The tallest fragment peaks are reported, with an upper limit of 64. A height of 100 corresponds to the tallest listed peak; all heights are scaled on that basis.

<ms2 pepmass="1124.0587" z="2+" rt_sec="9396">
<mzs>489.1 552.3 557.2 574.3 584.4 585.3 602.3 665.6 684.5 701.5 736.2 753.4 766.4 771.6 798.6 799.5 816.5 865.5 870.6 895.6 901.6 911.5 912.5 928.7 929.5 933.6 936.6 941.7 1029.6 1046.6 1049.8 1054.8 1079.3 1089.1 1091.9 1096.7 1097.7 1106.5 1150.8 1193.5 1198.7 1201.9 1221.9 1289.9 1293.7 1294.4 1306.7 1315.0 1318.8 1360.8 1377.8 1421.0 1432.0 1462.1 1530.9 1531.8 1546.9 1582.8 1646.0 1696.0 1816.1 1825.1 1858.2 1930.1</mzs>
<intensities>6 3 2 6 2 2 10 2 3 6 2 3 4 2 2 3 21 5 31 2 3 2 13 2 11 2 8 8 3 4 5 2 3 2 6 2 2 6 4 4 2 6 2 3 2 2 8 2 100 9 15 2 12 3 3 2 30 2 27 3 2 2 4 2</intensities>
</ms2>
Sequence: (cam)-MENGIVDLPATLAEALEEFK
Estimated probability: 0.70
Not ruled out: ME(cam)NGIVDLPATLAEALEEFK [0.10]; M(cam)ENGIVDLPATLAEALEEFK [0.10]
The doubt is over which residue is modified.
Protein's organism: Bacillus subtilis
Precursor neutral mass: 2246.103 Da
Marked peaks (top candidate): 489.1 is b4; 552.3 is y4; 574.3 is a5; 584.4 is b5-18; 585.3 is b5-17; 602.3 is b5; 665.6 is y5; 684.5 is b6-17; 701.5 is b6; 799.5 is b7-17; 816.5 is b7; 865.5 is y7; 901.6 is a8; 911.5 is b8-18; 912.5 is b8-17; 929.5 is b8; 936.6 is y8; 1049.8 is y9; 1150.8 is y10; 1198.7 is b11; 1293.7 is b12-18; 1318.8 is y12; 1432.0 is y13; 1546.9 is y14; 1582.8 is b15; 1646.0 is y15; 1696.0 is b16; 1816.1 is y17; 1825.1 is b17; 1930.1 is y18

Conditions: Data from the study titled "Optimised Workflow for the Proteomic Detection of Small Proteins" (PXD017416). The material is from Bacillus subtilis subsp. subtilis str. 168. Sample details: strain: 168 trp+; material: cells; extract: trypsin digest; method: LTQ Orbitrap Elite, CID. Protein cleavage by trypsin. Fragmentation was carried out by CID. Fragments were measured at unit resolution, so match them within 0.5 m/z.